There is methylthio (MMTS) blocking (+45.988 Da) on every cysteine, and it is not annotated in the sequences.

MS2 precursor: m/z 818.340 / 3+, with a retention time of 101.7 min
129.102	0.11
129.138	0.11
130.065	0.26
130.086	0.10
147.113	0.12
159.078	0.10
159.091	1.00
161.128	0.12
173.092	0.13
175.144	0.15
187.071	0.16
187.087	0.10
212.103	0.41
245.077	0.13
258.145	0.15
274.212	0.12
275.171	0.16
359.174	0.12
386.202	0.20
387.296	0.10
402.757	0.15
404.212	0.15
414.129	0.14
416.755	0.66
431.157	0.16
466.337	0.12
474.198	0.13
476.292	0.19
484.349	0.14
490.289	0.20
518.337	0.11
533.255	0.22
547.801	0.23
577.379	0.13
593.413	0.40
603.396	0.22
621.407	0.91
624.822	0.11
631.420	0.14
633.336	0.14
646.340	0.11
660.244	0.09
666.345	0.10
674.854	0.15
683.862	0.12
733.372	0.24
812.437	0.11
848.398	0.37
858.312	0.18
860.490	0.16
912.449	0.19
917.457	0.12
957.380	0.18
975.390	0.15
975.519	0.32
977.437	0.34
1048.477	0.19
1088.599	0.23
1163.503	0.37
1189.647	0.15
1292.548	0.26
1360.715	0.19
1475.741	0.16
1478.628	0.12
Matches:
1. ATGEDADESVWEDAEDSLEEQK | 99%
Formula: C100H149N25O47
Intensity explained: 45%
Backbone bonds with an ion: 14 of 21
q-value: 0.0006
Taxon: Marchantia polymorpha
Order taken from the database: A1-T2, G3-D7, E8-V10
Fragment annotation:
129.10  y1-H2O
130.09  y1-NH3
147.11  y1
159.08  int TG
159.09  immonium W
173.09  b2
187.07  int GE
212.10  b3-H2O
245.08  int ED
258.15  y2-NH3
275.17  y2
386.20  y3-H2O
404.21  y3
431.16  int WED
533.26  y4
646.34  y5
660.24  b7
733.37  y6
848.40  y7
858.31  b9-H2O
957.38  b10-H2O
975.39  b10
977.44  y8
1048.48  y9
1163.50  y10
1292.55  y11
1478.63  y12

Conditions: Taxonomy: Marchantia polymorpha. The protease used was trypsin. For these measurements the instrument was Orbitrap Exploris 480 and fragmentation was done by HCD.